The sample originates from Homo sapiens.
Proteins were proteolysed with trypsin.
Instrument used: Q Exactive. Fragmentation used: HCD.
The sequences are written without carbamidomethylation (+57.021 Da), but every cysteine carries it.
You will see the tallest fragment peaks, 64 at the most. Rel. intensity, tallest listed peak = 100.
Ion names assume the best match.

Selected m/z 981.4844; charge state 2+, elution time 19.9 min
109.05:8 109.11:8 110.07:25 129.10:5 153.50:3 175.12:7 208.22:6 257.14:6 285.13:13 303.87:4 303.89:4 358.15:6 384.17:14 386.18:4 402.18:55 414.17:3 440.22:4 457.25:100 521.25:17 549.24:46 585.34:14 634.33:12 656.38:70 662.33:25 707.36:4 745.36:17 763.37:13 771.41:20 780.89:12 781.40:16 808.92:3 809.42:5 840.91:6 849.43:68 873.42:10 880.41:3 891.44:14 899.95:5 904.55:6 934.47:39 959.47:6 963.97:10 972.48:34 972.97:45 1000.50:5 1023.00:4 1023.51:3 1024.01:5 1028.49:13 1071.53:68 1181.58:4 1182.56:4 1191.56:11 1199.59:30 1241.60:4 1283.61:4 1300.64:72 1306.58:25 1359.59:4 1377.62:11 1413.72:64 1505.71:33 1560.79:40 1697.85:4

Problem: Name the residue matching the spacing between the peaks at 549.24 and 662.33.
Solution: With a residue mass of 113.08, leucine or isoleucine (L/I) matches the gap of 113.09.

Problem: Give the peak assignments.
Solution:
y1 175.12
y4 457.25
y5 585.34
y6 656.38
y7 771.41
y8 934.47
y9 1071.53
y10 1199.59
y11 1300.64
y12 1413.72
y12 2+ 707.36
y13 1560.79
y13 2+ 780.89
y14 1697.85
y14 2+ 849.43
y15 2+ 899.95
b3 402.18
b4 549.24
b5 662.33
b6 763.37
b7 891.44
b8 1028.49
b9 1191.56
b10 1306.58
b11 1377.62
b12 1505.71
y4-NH3 440.22
y10-H2O 1181.58
y10-NH3 1182.56
y11-NH3 1283.61
y14-NH3 2+ 840.91
b3-H2O 384.17
b6-H2O 745.36
b7-H2O 873.42
a4 521.25
a5 634.33
a8 1000.50
precursor-H2O 2+ 972.48
precursor-NH3 2+ 972.97
internal-HF-CO 257.14
internal-HF 285.13
internal-THF 386.18
H immonium 110.07
y13 2+ isotope 781.40

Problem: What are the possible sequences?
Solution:
1) YTHFLTQHYDAKPQGR: 0.99

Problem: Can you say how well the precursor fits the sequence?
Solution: Referenced to the computed m/z of 981.4845, the error is -0.1 ppm.